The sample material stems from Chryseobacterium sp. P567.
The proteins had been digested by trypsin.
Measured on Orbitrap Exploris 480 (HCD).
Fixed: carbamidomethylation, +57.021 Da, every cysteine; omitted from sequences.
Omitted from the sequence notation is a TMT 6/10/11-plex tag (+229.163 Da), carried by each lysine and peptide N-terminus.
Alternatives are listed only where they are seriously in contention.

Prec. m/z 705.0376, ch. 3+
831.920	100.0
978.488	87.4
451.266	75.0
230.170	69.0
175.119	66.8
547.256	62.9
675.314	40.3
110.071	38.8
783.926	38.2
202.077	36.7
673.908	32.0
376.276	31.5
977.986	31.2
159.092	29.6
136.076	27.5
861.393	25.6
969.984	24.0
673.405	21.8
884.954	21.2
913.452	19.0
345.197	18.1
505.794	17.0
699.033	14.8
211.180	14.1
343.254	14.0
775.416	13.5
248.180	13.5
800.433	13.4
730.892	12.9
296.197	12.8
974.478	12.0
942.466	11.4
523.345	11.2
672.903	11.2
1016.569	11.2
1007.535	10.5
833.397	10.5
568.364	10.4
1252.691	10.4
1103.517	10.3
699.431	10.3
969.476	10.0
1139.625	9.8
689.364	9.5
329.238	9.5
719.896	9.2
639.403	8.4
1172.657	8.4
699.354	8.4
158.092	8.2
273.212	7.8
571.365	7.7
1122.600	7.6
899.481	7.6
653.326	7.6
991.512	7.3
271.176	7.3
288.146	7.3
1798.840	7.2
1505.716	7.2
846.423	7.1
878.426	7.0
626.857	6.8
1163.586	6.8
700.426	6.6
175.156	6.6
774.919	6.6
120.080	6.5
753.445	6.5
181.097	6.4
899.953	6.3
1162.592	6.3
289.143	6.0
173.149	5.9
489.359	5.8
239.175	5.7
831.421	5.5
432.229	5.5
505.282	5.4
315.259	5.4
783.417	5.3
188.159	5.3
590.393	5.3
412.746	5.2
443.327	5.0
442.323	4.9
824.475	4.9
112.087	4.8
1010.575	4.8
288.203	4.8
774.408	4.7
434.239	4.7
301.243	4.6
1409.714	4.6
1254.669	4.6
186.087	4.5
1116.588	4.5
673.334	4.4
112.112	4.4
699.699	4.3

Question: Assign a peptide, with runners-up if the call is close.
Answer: DSDQWIEKSDYLR
Probability: 99%

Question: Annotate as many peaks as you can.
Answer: 175.119 y1 | 288.203 y2 | 451.266 y3 | 653.326 y5 | 1010.575 y6 | 505.794 y6(2+) | 1139.625 y7 | 626.857 y8(2+) | 719.896 y9(2+) | 783.926 y10(2+) | 884.954 y12(2+) | 345.197 b1 | 432.229 b2 | 547.256 b3 | 675.314 b4 | 861.393 b5 | 974.478 b6 | 1103.517 b7 | 730.892 b8(2+) | 774.408 b9(2+) | 831.920 b10(2+) | 913.452 b11(2+) | 158.092 y1-NH3 | 271.176 y2-NH3 | 434.239 y3-NH3 | 1122.600 y7-NH3 | 774.919 y10-H2O(2+) | 775.416 y10-NH3(2+) | 833.397 a5 | 699.033 precursor-H2O(3+) | 699.354 precursor-NH3(3+) | 689.364 internal-EKSD | 112.087 imm. R-NH3 | 136.076 imm. Y | 159.092 imm. W | 230.170 whole tag

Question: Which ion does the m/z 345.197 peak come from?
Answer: It is b1 at m/z 345.197: the first residue (D), charge 1+.

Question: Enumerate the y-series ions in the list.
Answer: y1, y2, y3, y5, y6, y7, y8, y9, y10 and y12.

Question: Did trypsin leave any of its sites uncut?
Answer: Cleavage did not occur after K8; the total is 1.

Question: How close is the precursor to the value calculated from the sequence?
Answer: From the calculated m/z, 705.0371, an error of +0.8 ppm follows.